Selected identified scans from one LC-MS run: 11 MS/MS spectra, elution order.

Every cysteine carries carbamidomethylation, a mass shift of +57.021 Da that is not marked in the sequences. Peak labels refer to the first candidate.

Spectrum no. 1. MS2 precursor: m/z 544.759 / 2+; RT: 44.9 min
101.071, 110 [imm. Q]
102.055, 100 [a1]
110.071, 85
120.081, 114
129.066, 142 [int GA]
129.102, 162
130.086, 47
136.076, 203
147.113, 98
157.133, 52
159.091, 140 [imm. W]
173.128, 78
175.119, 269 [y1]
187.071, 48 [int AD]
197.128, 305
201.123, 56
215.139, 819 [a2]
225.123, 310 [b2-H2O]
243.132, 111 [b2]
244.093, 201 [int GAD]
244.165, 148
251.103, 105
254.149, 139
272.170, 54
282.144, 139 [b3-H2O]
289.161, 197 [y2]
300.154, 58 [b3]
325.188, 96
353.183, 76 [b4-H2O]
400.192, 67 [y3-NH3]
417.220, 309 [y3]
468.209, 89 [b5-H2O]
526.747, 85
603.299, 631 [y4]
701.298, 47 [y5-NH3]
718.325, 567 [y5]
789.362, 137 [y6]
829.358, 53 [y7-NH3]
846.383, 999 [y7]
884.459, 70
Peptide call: ELGADWQNR
Chance of being right: 0.99
Elemental formula: C46H69N15O16; Calculated mass: 1087.5047 Da; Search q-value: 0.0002; Protein: ABC1 atypical kinase-like domain-containing protein (AXG93_500s1010, A0A176WT32); Residues: 337-345; Taxon: Marchantia polymorpha

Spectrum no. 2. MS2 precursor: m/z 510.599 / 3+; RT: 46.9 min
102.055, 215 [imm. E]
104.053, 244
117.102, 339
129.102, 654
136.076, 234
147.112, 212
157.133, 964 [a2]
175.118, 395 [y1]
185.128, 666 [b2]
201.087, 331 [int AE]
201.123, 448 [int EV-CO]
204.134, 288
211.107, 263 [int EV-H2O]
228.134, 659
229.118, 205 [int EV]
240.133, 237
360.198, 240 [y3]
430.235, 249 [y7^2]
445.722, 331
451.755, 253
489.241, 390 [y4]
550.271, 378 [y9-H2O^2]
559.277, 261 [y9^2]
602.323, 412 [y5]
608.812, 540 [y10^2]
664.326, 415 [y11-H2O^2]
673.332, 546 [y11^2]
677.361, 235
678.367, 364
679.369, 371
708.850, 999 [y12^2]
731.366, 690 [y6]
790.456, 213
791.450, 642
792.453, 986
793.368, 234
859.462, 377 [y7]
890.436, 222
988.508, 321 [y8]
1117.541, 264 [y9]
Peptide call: LAEVEEKEIENAR
Chance of being right: 0.99
Elemental formula: C64H108N18O25; Calculated mass: 1528.7733 Da; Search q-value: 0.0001

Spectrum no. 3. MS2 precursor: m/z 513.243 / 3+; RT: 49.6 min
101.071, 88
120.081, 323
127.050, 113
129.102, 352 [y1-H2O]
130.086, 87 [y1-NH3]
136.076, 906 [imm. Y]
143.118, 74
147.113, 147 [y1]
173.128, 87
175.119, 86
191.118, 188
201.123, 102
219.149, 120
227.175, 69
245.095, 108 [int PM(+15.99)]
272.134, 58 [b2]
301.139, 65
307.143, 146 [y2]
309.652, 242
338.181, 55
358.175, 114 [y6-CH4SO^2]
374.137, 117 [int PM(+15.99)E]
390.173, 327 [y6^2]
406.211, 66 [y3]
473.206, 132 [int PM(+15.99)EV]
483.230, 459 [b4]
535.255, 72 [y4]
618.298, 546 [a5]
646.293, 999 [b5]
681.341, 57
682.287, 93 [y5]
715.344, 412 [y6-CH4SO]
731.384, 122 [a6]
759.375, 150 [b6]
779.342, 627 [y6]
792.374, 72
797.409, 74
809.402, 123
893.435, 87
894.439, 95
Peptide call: DRPNYLPM(+15.99)EVCK
Chance of being right: 0.99
Elemental formula: C65H104N18O21S2; Calculated mass: 1536.7065 Da; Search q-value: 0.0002; Protein: Uncharacterized protein (Mp_1g18110, A0AAF6ARF9); Residues: 545-556; Taxon: Marchantia polymorpha

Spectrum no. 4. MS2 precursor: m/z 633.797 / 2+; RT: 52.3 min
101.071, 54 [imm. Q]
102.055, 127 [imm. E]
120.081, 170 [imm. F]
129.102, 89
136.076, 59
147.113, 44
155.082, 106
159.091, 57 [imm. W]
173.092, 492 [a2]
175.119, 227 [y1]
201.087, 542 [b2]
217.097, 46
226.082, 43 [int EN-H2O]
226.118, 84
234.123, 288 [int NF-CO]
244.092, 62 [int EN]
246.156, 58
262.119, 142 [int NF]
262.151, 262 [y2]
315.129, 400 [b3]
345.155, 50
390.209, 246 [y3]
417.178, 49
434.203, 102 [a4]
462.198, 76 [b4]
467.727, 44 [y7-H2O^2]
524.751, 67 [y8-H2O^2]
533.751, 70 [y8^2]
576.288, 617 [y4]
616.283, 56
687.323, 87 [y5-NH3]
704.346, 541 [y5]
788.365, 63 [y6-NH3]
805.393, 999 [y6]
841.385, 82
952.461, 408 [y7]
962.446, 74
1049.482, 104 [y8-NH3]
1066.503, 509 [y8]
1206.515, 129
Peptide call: AENFTQWQSR
Chance of being right: 0.99
Elemental formula: C55H79N17O18; Calculated mass: 1265.5789 Da; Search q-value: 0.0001

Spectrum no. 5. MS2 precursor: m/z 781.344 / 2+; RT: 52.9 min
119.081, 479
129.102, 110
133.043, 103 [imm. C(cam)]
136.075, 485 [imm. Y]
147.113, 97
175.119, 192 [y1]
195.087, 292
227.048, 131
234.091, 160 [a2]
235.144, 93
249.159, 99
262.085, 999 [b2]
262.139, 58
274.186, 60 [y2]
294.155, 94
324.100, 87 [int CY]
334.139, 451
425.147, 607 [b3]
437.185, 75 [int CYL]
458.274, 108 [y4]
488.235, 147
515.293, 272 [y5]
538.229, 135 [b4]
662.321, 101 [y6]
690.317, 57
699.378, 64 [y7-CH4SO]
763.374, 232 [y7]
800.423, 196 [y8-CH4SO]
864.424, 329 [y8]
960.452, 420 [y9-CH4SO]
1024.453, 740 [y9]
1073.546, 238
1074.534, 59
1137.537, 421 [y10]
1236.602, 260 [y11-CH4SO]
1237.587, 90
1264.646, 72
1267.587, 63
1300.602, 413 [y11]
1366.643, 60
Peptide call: TCYLCTTM(+15.99)GPSVR
Chance of being right: 0.99
Elemental formula: C63H104N18O22S3; Calculated mass: 1560.6735 Da; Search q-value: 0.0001

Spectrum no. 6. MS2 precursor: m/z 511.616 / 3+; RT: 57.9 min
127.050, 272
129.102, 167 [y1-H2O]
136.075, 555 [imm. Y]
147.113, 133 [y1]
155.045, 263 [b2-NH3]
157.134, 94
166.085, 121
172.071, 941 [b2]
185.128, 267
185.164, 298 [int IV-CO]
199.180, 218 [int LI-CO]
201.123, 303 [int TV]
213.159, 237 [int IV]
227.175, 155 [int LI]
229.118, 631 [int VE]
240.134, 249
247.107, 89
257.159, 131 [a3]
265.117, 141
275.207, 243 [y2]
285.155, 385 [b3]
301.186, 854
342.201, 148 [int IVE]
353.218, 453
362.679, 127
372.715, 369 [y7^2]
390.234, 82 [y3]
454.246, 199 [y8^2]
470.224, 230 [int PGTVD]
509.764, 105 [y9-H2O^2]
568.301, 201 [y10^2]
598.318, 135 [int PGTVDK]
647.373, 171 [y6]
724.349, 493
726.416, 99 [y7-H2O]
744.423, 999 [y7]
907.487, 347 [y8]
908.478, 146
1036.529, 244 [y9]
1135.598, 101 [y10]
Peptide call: GNLIVEYPGTVDKK
Chance of being right: 0.99
Elemental formula: C69H113N17O22; Calculated mass: 1531.8246 Da; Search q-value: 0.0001; Protein: Acetylornithine deacetylase (AXG93_3017s1080, A0A176WGG1); Residues: 73-86; Taxon: Marchantia polymorpha

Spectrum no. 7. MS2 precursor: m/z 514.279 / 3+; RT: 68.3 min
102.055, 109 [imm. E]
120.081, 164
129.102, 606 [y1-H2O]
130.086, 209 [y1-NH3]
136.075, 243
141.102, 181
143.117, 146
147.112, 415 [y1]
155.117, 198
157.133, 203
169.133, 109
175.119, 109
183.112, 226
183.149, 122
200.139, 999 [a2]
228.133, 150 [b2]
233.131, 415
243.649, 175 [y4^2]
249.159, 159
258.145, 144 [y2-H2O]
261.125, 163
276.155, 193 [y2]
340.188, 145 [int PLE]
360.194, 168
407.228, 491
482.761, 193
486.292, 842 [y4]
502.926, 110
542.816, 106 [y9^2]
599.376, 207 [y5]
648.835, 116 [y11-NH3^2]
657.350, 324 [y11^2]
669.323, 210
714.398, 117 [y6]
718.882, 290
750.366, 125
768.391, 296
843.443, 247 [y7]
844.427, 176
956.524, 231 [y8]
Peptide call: NINDKLEDIPLEK
Chance of being right: 0.99
Elemental formula: C67H113N17O24; Calculated mass: 1539.8144 Da; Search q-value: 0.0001; Protein: Uncharacterized protein (AXG93_977s1220, A0A176WEH4); Residues: 779-791; Taxon: Marchantia polymorpha

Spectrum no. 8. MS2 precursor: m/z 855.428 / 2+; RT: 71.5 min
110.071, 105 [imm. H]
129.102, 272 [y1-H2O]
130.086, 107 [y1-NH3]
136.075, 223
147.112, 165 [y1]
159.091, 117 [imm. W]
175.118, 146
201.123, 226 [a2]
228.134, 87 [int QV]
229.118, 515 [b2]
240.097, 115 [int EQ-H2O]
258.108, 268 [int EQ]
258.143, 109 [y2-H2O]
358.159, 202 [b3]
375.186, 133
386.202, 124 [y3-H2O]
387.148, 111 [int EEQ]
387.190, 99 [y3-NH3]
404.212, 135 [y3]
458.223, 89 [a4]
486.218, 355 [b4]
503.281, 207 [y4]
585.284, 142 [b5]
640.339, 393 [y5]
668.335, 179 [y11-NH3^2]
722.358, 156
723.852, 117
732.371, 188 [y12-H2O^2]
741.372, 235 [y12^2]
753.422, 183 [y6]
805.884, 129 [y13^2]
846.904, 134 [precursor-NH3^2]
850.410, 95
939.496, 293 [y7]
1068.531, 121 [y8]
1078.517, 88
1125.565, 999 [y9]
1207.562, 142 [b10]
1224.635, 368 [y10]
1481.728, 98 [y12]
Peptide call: VEEQVGEWLHVQEK
Chance of being right: 0.99
Elemental formula: C76H116N20O25; Calculated mass: 1708.8420 Da; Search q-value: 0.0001; Protein: Sulfate ABC transporter substrate-binding protein (Mp_4g19280, A0AAF6BBJ3); Residues: 434-447; Taxon: Marchantia polymorpha

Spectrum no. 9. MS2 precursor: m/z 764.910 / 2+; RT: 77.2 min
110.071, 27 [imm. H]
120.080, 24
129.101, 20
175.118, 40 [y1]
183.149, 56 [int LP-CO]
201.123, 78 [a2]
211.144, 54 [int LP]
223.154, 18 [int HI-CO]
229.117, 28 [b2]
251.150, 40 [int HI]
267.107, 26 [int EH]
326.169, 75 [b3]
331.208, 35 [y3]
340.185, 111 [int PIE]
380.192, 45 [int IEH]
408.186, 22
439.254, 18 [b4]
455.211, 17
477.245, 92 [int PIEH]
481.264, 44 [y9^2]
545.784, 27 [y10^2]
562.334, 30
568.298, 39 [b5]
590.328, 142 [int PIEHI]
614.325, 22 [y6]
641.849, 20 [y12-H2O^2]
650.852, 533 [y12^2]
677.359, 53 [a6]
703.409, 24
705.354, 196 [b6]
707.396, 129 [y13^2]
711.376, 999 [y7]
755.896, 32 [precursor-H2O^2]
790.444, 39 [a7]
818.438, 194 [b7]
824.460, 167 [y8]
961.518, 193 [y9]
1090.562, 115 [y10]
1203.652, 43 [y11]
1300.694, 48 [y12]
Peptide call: DLPIEHIPGPEGVR
Chance of being right: 0.99
Elemental formula: C68H109N19O21; Calculated mass: 1527.8045 Da; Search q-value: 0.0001; Protein: NAD-dependent epimerase/dehydratase domain-containing protein (AXG93_464s1100, A0A176WQI7); Residues: 293-306; Taxon: Marchantia polymorpha

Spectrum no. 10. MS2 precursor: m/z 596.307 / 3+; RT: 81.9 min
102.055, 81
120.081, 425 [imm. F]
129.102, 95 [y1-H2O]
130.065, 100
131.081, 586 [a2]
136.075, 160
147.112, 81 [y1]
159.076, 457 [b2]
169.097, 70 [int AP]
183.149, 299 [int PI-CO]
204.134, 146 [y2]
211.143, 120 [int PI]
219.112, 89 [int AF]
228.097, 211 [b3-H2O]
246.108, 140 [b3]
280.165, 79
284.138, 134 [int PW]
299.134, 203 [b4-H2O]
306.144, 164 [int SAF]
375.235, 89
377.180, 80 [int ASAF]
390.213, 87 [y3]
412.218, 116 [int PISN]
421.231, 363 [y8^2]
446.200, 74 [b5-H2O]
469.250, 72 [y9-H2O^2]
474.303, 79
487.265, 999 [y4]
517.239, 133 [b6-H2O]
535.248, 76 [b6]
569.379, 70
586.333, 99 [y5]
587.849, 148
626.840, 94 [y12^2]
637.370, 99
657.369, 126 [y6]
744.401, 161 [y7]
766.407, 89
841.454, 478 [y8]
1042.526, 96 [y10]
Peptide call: SASAFAPISNPSAVPWGK
Chance of being right: 0.99
Elemental formula: C82H123N21O24; Calculated mass: 1785.9050 Da; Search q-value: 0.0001

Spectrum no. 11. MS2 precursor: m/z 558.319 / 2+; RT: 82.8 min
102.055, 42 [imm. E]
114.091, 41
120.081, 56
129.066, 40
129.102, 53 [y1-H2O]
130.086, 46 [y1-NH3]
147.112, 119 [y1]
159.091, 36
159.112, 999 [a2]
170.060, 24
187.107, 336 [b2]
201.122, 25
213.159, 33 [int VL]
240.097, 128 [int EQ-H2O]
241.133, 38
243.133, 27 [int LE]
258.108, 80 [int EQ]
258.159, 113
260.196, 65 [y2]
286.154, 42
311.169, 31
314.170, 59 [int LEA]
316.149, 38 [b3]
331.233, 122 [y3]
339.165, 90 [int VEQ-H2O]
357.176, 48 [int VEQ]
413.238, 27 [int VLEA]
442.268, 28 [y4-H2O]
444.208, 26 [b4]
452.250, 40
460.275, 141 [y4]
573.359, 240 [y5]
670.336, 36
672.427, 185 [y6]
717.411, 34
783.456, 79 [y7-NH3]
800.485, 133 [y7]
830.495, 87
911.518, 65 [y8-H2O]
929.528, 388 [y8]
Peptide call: SVEQVLEALK
Chance of being right: 0.99
Elemental formula: C49H86N12O17; Calculated mass: 1114.6234 Da; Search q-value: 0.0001; Protein: DNA-directed RNA polymerase subunit alpha (rpoA, P06270); Residues: 317-326; Taxon: Marchantia polymorpha

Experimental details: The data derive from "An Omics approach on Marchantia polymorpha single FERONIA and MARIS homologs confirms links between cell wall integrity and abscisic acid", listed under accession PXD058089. Origin (species): Marchantia polymorpha. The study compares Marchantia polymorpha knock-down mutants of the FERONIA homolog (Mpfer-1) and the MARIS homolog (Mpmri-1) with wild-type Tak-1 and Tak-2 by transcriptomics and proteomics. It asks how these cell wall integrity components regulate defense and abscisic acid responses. Enzyme: trypsin. Setup: Q Exactive Plus, HCD.